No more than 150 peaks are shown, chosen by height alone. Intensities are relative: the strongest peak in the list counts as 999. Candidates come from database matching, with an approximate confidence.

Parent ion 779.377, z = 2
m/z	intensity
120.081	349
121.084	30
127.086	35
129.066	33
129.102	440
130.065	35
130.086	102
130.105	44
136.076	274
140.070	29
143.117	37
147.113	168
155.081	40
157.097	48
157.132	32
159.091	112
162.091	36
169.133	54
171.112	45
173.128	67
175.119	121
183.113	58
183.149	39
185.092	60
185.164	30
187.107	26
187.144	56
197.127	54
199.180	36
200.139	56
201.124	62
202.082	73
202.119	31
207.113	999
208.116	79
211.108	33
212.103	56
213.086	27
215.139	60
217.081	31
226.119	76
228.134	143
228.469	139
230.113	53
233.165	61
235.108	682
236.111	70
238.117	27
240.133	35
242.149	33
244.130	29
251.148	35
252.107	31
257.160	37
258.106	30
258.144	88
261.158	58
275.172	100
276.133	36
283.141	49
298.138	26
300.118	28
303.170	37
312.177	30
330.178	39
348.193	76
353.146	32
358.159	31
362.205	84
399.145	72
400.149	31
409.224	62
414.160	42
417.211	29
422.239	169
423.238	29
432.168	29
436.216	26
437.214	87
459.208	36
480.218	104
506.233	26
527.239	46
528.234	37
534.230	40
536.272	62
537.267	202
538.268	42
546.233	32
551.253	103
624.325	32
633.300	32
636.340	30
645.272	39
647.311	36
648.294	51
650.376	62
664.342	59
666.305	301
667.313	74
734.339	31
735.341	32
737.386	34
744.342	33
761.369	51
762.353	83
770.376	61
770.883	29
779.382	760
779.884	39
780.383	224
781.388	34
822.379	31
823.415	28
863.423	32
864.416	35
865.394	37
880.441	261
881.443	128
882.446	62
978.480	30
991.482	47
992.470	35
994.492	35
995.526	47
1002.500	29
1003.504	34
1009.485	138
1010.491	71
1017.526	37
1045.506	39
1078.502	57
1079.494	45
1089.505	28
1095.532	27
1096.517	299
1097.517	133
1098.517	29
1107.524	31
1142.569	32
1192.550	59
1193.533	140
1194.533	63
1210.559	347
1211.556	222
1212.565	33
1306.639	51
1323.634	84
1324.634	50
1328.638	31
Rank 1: SFINSETIEDFQK
Estimated confidence: 0.99
Mods: none | Chemical formula: C69H104N16O25 | Calculated mass: 1556.7359 Da | Matched intensity: 57% | Backbone bonds with an ion: 10 of 12 | Source protein: Zinc finger protein 518B (ZNF518B, Q9C0D4) | Position in protein: 453-465 | Protein's organism: Homo sapiens | Measured neutral mass: 1556.739 Da
Fragment annotation:
| m/z | ion |
|---|---|
| 207.113 | a2 |
| 235.108 | b2 |
| 129.102 | y1-H2O |
| 120.081 | imm. F |
| 1210.559 | y10 |
| 666.305 | y5 |
| 1096.517 | y9 |
| 880.441 | y7 |
| 1211.556 | y10 isotope |
| 537.267 | y4 |
| 422.239 | y3 |
| 147.113 | y1 |
| 228.134 | internal IN |
| 1193.533 | y10-NH3 |
| 1009.485 | y8 |
| 1097.517 | y9 isotope |
| 881.443 | y7 isotope |
| 130.086 | y1-NH3 |
| 275.172 | y2 |
| 258.144 | y2-NH3 |
| 1323.634 | y11 |
| 208.116 | a2 isotope |
| 348.193 | b3 |
| 667.313 | y5 isotope |
| 202.082 | internal NS |
| 1010.491 | y8 isotope |
| 236.111 | b2 isotope |
| 1194.533 | y10-NH3 isotope |
| 882.446 | y7 2nd isotope |
| 233.165 | internal FI-CO |
| 770.376 | p-H2O^2 |
| 215.139 | internal TI |
| 1192.550 | y10-H2O |
| 261.158 | internal FI |
| 1078.502 | y9-H2O |
| 200.139 | internal IN-CO |
| 187.144 | internal TI-CO |
| 197.127 | internal TI-H2O |
| 648.294 | y5-H2O |
| 1324.634 | y11 isotope |
| 991.482 | y8-H2O |
| 130.105 | y1-H2O isotope |
| 538.268 | y4 isotope |
| 330.178 | b3-H2O |
| 257.160 | y2-H2O |
| 276.133 | internal FQ |
| 459.208 | internal TIED |
| 1212.565 | y10 2nd isotope |
| 863.423 | y7-NH3 |
| 358.159 | internal IED |
| 217.081 | internal SE |
| 121.084 | imm. F isotope |
| 770.883 | p-H2O^2 isotope |
| 1098.517 | y9 2nd isotope |

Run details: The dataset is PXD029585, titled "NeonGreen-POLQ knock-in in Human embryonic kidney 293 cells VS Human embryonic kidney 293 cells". Organism(s): Homo sapiens. Pull-down of endogenously NeonGreen-tagged DNA polymerase theta (Polθ) from nuclear extracts of HEK-293T knock-in cells to identify its binding partners, compared with the same beads incubated in extracts of untagged parental HEK cells. The study addresses how Polθ repairs DNA double-strand breaks in mitosis and interacts with homologous recombination proteins; three independent experiments were analysed. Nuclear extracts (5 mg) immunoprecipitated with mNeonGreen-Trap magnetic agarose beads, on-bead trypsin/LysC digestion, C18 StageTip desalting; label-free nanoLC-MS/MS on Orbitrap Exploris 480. Recorded for this sample: strain: HEK-293T; material: nuclear extract; extract: mNeonGreen-Trap immunoprecipitation. Cleaved with trypsin. Fragmentation by HCD; spectra measured on Orbitrap Exploris 480.